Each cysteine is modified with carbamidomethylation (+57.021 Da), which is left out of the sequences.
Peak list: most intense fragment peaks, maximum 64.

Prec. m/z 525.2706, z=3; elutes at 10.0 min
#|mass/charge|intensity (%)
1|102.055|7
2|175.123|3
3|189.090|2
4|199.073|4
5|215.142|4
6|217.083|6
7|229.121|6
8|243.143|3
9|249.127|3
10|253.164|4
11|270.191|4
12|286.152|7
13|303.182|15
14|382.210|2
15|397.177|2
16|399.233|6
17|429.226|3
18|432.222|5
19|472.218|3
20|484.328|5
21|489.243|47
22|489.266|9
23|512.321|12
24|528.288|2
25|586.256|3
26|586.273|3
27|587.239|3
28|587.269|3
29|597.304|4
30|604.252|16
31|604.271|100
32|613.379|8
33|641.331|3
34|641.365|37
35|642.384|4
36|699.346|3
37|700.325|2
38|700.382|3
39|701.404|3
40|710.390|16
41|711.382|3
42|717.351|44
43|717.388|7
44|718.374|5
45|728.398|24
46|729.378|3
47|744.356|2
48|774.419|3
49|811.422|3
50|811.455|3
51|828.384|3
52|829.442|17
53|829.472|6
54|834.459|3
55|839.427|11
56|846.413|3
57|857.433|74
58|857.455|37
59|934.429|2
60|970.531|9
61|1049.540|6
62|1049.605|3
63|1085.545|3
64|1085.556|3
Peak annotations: 303.182 y2+, 432.222 y3+, 489.243 y4+, 604.271 y5+, 717.351 y6+, 270.191 b2+, 399.233 b3+, 512.321 b4+, 641.365 b5+, 728.398 b6+, 857.433 b7+, 429.226 b7++, 970.531 b8+, 1085.545 b9+, 700.325 b12++, 286.152 y2-NH3+, 472.218 y4-NH3+, 586.256 y5-H2O+, 587.239 y5-NH3+, 699.346 y6-H2O+, 828.384 y7-H2O+, 253.164 b2-NH3+, 382.210 b3-NH3+, 710.390 b6-H2O+, 839.427 b7-H2O+, 484.328 a4+, 829.442 a7+, 189.090 ES-CO internal, 199.073 ES-H2O internal, 217.083 ES internal, 229.121 LD internal, 102.055 immonium E
Putative peptide: IRELESELDGEQR (0.99)
Modified residues: none; Calculated mass: 1572.7744 Da; Mass error: +9.9 ppm; Share of listed intensity explained: 75%; Backbone bonds with an ion: 11 of 12; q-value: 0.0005; Stretches of unproven order: I1-R2

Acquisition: The sample is from Strongyloides stercoralis. The sample: material: infective third-stage larvae (iL3); time: 3 days agar plate culture; extract: RapiGest SF in TEAB lysate, tryptic digest. Digestion: trypsin. Data acquired on TripleTOF 5600.